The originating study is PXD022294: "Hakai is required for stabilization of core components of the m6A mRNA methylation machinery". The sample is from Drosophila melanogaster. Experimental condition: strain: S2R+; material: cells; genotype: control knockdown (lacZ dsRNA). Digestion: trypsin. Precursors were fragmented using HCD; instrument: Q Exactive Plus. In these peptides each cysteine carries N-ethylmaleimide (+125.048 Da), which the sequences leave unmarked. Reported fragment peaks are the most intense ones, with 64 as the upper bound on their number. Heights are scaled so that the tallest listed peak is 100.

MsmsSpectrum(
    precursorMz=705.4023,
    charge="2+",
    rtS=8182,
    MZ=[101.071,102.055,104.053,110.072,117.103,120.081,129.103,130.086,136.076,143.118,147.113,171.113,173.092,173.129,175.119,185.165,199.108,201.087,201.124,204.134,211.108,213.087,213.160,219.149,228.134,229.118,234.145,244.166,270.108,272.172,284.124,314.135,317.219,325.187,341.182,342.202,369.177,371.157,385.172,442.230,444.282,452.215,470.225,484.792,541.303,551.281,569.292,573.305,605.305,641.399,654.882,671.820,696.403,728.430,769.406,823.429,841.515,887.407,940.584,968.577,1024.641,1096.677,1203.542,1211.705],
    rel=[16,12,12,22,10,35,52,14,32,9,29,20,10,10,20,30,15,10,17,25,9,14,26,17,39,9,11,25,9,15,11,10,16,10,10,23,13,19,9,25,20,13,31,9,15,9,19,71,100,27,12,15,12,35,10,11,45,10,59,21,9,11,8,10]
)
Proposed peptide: TPN[Deamidated]GVVLSPVQIGK (very strong)
Modifications: deamidation on N3
Molecular formula: C63H108N16O20
Theoretical neutral mass: 1408.7926 Da
Error: -1.8 ppm
Explained intensity: 44%
From protein: Dynein heavy chain, cytoplasmic (Dhc64C, P37276)
Taxon: Drosophila melanogaster
Peak annotations: {"Imm-Q": 101.071, "y1-H2O": 129.103, "y1-NH3": 130.086, "y1": 147.113, "a2": 171.113, "b2": 199.108, "y2": 204.134, "int. PN[Deamidated]G": 270.108, "b3": 314.135, "y3": 317.219, "int. PVQ": 325.187, "int. PN[Deamidated]GV": 369.177, "b4": 371.157, "a5": 442.230, "b5-H2O": 452.215, "b5": 470.225, "a6": 541.303, "b6-H2O": 551.281, "b6": 569.292, "y6": 641.399, "y13²⁺": 654.882, "prec-H2O²⁺": 696.403, "y7": 728.430, "b8": 769.406, "y8": 841.515, "y9": 940.584, "y11": 1096.677, "y12": 1211.705}